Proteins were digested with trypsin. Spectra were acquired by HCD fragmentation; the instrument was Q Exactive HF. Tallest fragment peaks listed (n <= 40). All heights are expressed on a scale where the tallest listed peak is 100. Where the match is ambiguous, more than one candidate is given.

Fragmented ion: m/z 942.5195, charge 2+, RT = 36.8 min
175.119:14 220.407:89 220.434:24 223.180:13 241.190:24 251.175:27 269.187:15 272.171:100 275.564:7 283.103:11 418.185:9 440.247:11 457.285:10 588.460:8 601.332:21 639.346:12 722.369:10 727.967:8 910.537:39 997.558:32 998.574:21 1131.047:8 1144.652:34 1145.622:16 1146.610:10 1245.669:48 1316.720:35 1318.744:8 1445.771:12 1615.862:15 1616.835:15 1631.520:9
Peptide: [Acetyl]-LLGNQATFSPIVTVEPR
Match probability: 75%
Neutral mass: 1883.024 Da
Peak assignments:
y1: 175.119
a2: 241.190
b2-H2O: 251.175
b2: 269.187
y2: 272.171
b4: 440.247
y5: 601.332
b6: 639.346
y8: 910.537
y9: 997.558
y10: 1144.652
y11: 1245.669
y12: 1316.720
y15: 1615.862